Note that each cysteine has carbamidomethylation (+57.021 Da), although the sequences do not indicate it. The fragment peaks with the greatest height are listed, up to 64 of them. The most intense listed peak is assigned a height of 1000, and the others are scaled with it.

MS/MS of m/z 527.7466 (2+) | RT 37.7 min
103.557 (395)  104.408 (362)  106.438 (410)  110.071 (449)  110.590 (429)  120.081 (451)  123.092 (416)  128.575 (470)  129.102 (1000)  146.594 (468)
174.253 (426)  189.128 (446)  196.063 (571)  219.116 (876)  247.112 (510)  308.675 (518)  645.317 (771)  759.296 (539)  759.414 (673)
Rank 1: M(+15.99)VYPQADSK
Confidence in the match: probable
Lower-ranked matches: n/a
Theoretical neutral mass: 1053.4801 Da
Mass error: -1.4 ppm
Explained intensity: 31%
Bonds covered: 2 of 8
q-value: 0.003
Measured neutral mass: 1053.479 Da
Residues the ladder does not order: M1-V2, P4-K9
Fragment matches:
103.557 (395)(?)  104.408 (362)(?)  106.438 (410)(?)  110.071 (449)(?)  110.590 (429)(?)  120.081 (451)(?)  123.092 (416)(?)  128.575 (470)(?)  129.102 (1000)(y1-H2O)  146.594 (468)(?)
174.253 (426)(?)  189.128 (446)(?)  196.063 (571)(?)  219.116 (876)(a2)  247.112 (510)(b2)  308.675 (518)(?)  645.317 (771)(y6)  759.296 (539)(?)  759.414 (673)(?)

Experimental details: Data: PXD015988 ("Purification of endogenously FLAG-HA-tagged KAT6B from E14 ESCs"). The biological source of the sample is Mus musculus. Recorded for this sample: strain: E14 embryonic stem cells; material: nuclear extract; genotype: endogenous N-terminal FLAG-HA-tagged Kat6b; treatment: FLAG affinity purification, bait KAT6B; extract: anti-FLAG pull-down eluate, in-gel trypsin digest. Digestion enzyme: trypsin. Instrument and fragmentation method: Orbitrap Fusion Lumos, HCD.